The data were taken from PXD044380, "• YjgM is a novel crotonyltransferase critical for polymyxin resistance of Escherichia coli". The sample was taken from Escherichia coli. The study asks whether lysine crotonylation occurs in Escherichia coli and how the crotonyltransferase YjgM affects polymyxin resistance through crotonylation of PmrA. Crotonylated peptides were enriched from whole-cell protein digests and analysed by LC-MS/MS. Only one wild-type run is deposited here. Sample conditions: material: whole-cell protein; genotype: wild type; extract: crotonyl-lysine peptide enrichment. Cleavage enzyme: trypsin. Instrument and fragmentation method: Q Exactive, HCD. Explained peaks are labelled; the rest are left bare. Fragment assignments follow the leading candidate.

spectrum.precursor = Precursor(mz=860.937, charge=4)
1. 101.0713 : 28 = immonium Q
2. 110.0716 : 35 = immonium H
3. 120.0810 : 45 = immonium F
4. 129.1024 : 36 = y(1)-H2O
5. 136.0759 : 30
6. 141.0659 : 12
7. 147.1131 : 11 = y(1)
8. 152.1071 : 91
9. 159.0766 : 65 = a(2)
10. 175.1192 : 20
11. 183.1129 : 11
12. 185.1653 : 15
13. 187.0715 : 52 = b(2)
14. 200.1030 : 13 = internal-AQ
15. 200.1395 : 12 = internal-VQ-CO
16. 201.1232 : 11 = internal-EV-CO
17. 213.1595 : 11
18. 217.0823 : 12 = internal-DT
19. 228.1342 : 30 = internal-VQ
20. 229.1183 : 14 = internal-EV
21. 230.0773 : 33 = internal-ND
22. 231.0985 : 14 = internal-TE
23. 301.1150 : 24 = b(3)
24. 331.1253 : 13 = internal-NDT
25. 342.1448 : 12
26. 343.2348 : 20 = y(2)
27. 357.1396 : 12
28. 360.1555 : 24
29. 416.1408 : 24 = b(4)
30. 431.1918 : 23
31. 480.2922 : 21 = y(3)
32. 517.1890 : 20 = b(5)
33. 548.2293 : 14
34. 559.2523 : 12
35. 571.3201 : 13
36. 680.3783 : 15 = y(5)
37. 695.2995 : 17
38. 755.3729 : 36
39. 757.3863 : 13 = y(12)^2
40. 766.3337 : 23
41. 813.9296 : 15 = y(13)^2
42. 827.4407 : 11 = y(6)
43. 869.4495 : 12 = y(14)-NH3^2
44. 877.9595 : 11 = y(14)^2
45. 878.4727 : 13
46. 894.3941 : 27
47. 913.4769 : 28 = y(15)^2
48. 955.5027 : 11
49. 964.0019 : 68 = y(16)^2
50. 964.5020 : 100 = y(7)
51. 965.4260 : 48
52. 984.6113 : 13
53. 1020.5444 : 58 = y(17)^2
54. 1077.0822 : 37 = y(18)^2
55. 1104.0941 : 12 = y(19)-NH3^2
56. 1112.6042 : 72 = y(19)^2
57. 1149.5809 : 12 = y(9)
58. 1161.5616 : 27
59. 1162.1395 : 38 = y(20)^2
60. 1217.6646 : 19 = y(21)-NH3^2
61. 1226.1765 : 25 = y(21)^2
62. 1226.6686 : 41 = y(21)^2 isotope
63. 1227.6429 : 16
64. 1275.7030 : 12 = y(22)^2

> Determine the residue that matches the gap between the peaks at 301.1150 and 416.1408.
The residue matching the gap of 115.0258 is aspartate (D), residue mass 115.0269.

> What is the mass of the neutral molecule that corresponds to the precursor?
3439.719 Da, which is the difference m/z − 1.00728 multiplied by 4.

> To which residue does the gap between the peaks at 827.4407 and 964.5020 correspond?
The residue matching the gap of 137.0613 is histidine (H), residue mass 137.0589.

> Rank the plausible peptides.
1) DANDTGSTEVQVALLTAQINHLQGHFAEHK[Crotonyl]K (prob. 0.99)

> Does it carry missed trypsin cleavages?
Zero missed sites.

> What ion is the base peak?
m/z 964.5020 represents y(7), namely the last 7 residues (HFAEHKK), charge 1+.

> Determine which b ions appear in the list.
b2, b3, b4 and b5.